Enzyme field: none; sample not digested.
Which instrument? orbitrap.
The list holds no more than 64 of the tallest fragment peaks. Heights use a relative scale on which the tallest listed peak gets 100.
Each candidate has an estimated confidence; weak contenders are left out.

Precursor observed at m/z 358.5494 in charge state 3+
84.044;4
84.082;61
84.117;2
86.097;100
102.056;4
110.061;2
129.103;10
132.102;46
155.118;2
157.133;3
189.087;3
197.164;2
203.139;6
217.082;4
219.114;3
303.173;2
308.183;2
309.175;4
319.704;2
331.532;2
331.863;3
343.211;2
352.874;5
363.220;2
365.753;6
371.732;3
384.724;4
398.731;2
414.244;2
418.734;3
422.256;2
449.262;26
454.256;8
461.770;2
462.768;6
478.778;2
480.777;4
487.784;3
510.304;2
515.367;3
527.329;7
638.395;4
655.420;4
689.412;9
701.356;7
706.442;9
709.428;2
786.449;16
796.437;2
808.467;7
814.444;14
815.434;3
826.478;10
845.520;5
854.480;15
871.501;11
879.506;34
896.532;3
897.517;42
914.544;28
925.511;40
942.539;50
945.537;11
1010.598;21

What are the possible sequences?
  KLREKSEAI, 99%

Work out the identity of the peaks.
84.044 immonium E-H2O, 84.082 immonium K-NH3, 86.097 immonium L/I, 102.056 immonium E, 132.102 y1+, 189.087 internal-SE-CO, 203.139 y2+, 217.082 internal-SE, 319.704 b5-NH3++, 352.874 p-NH3+++, 363.220 b6-NH3++, 371.732 b6++, 414.244 internal-REK, 462.768 b8-H2O++, 510.304 b4-NH3+, 527.329 b4+, 638.395 b5-NH3+, 655.420 b5+, 814.444 y7-H2O+, 815.434 y7-NH3+, 854.480 b7-NH3+, 871.501 b7+, 914.544 a8+, 925.511 b8-NH3+, 942.539 b8+, 945.537 y8+

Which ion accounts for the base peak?
m/z 86.097 corresponds to immonium L/I, i.e. the immonium ion of leucine or isoleucine.

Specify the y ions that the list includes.
y1, y2 and y8.

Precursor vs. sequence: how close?
Taking 358.5486 as the calculated m/z, the error equals +2.1 ppm.